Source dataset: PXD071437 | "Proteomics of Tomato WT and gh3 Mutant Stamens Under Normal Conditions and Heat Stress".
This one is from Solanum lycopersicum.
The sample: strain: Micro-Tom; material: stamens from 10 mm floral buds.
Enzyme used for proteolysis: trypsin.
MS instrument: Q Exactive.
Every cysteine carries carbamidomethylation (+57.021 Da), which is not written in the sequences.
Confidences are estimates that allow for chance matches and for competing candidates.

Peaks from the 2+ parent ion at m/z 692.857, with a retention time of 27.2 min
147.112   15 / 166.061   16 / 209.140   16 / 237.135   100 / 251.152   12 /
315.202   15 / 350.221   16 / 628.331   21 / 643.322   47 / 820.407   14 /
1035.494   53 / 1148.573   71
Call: VHLNTTTESSPAK (very high, 99%)
Formula: C58H97N17O22 | Calculated mass: 1383.6994 Da | Matched intensity: 91% | Cleavages seen: 6 of 12 | Taxon: Solanum lycopersicum | Neutral mass: 1383.699 Da
Fragment ions: y1 147.112, a2 209.140, b2 237.135, internal HL 251.152, y3 315.202, b3 350.221, y12 2+ 643.322, y8 820.407, y10 1035.494, y11 1148.573